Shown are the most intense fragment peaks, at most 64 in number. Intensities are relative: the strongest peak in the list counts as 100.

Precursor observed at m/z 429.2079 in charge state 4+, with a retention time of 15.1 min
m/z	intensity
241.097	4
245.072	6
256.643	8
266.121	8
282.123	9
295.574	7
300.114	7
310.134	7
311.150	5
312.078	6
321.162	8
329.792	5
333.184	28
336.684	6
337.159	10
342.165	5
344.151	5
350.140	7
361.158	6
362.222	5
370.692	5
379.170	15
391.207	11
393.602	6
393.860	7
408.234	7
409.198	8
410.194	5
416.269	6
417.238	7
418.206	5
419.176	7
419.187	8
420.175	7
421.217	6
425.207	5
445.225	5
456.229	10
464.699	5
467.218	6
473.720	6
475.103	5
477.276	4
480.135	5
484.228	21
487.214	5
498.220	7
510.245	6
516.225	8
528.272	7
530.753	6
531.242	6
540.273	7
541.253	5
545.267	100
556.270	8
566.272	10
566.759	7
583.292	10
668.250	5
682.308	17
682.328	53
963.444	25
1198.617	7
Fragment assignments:
m/z 266.121: b3
m/z 333.184: y3
m/z 337.159: b4
m/z 379.170: internal PSGH
m/z 410.194: y7++
m/z 419.176: internal SGHH
m/z 484.228: b5
m/z 516.225: internal PSGHH
m/z 530.753: y10++
m/z 545.267: y5
m/z 566.272: y11++
m/z 583.292: b6
m/z 682.328: y6
m/z 963.444: y9
Match: AGHAFVAPSGHHPDSAR (99%)
Mods: none | Monoisotopic mass: 1712.8131 Da | Explained intensity: 49% | Backbone bonds with an ion: 10 of 16 | Species: Caulobacter vibrioides | Order not shown by the fragments: A1-H3, S9-G10, P13-D14, S15-R17

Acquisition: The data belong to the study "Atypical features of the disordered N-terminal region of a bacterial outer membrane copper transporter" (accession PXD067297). Sample: Caulobacter vibrioides NA1000. Experimental condition: strain: NA1000; medium: PYE. Proteins were digested with trypsin. Measured on timsTOF Pro.